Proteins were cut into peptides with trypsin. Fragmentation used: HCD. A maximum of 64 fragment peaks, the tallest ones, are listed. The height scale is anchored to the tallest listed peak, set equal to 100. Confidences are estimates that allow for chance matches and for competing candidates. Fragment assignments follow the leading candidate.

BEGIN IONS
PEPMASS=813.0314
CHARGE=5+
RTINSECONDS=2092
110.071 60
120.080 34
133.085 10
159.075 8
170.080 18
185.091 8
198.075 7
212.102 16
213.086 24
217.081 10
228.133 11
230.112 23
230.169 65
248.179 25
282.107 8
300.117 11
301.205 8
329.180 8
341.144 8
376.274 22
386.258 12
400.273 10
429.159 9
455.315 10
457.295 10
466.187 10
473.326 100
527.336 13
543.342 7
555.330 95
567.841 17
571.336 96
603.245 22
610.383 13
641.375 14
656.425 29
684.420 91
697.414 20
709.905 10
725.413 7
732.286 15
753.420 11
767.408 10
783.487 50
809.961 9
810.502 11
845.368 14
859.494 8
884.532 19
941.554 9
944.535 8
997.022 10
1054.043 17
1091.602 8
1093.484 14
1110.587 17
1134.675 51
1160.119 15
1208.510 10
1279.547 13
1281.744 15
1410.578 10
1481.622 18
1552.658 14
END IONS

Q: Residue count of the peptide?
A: Residue count: 33.

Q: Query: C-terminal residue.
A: K, that is, lysine.

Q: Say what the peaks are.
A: 376.274 [y1 +K(tmt)], 473.326 [y2 +P], 610.383 [y3 +H], 697.414 [y4 +S], 810.502 [y5 +L], 1134.675 [y8 +PNL], 567.841 [y8^2], 1281.744 [y9 +F], 641.375 [y9^2], 709.905 [y10^2 +H], 753.420 [y11^2 +S], 809.961 [y12^2 +L], 859.494 [y13^2 +V], 997.022 [y15^2 +C(cam)D], 1054.043 [y16^2 +N], 1110.587 [y17^2 +L], 1160.119 [y18^2 +V], 301.205 [b1 +(tmt)-A], 400.273 [b2 +V], 457.295 [b3 +G], 571.336 [b4 +N], 684.420 [b5 +I], 783.487 [b6 +V], 884.532 [b7 +T], 941.554 [b8 +G], 455.315 [y2-H2O], 543.342 [a4], 656.425 [a5], 159.075 [int. TG], 212.102 [int. PN], 217.081 [int. TD], 228.133 [int. NI], 230.112 [int. QT], 329.180 [int. TQV], 110.071 [immonium H], 120.080 [immonium F], 230.169 [whole tag]

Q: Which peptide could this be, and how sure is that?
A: (tmt)-AVGNIVTGTDEQTQVVLNC(cam)DVLSHFPNLLSHPK(tmt)
Reliability: 99%
Close rivals: none

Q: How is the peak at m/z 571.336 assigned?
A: The ion b4 accounts for m/z 571.336: the first 4 residues (AVGN), charge 1+.

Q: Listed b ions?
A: b1, b2, b3, b4, b5, b6, b7 and b8.

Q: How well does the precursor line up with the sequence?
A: Computed m/z 813.0364, giving -6.2 ppm error.

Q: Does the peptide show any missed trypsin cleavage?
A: No missed sites.